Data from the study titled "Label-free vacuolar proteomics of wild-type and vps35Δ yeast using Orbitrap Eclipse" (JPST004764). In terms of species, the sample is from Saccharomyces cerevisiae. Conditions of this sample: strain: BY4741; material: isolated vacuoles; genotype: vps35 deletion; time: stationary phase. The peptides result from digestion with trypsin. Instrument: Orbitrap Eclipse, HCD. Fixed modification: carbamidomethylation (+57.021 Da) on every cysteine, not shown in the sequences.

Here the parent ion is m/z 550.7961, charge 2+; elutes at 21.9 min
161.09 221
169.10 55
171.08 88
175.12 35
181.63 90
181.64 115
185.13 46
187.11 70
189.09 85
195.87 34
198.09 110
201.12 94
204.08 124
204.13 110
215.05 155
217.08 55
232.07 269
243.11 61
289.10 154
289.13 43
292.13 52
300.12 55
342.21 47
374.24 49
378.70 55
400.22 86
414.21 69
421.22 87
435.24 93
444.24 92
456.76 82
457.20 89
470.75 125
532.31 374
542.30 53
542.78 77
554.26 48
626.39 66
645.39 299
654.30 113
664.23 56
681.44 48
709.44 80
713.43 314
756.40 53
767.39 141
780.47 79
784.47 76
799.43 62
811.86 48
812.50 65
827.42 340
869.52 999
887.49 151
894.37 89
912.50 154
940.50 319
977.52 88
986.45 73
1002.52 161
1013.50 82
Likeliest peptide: ACGVSRPVIAA
Estimated probability: 0.99
Elemental formula: C46H81N15O14S
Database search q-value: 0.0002
Species: Saccharomyces cerevisiae
Precursor neutral mass: 1099.578 Da
Cleavage: one end was not made by the enzyme
Stretches of unproven order: A1-C2, R6-V8
Peak annotations: 161.09: y2, 169.10: int. VS-H2O, 185.13: int. IA, 187.11: int. VS, 204.08: a2, 232.07: b2, 289.10: b3, 414.21: b8²⁺, 470.75: b9²⁺, 626.39: y6, 713.43: y7, 812.50: y8, 827.42: b8, 869.52: y9, 912.50: a9, 940.50: b9